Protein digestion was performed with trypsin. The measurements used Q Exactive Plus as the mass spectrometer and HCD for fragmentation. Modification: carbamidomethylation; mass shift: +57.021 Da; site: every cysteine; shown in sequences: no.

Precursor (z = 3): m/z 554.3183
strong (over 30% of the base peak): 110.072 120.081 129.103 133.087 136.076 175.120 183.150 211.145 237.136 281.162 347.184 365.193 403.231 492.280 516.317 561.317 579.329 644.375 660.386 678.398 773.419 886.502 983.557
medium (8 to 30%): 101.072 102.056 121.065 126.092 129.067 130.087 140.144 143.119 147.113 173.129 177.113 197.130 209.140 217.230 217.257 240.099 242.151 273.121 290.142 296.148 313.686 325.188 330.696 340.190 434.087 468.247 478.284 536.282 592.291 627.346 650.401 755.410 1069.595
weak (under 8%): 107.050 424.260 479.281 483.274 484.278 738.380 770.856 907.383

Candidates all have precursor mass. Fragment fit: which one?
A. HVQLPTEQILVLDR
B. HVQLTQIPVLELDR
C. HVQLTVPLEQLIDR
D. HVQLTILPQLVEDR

Choice C, HVQLTVPLEQLIDR. b and y ions matched: 6 for A, 7 for B, 14 for C and 6 for D.

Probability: 0.99
Interpreted peaks: 773.419 -> y6, 175.120 -> y1, 561.317 -> b5-H2O, 983.557 -> y8, 183.150 -> internal-PL-CO, 660.386 -> b6-H2O, 678.398 -> b6, 644.375 -> y5, 886.502 -> y7, 516.317 -> y4, 110.072 -> immonium H, 237.136 -> b2, 211.145 -> internal-PL, 403.231 -> y3, 579.329 -> b5, 347.184 -> b3-H2O, 492.280 -> y8 2+, 365.193 -> b3, 281.162 -> b5-H2O 2+, 340.190 -> internal-PLE, 478.284 -> b4, 102.056 -> immonium E, 627.346 -> y5-NH3, 209.140 -> a2, 290.142 -> y2, 755.410 -> y6-H2O, 101.072 -> immonium Q, 242.151 -> internal-QL, 330.696 -> b6-H2O 2+, 197.130 -> internal-VP, 650.401 -> a6, 468.247 -> internal-PLEQ, 273.121 -> y2-NH3, 313.686 -> y5-H2O 2+, 484.278 -> internal-LEQL, 479.281 -> b4 iso1, 483.274 -> y8-H2O 2+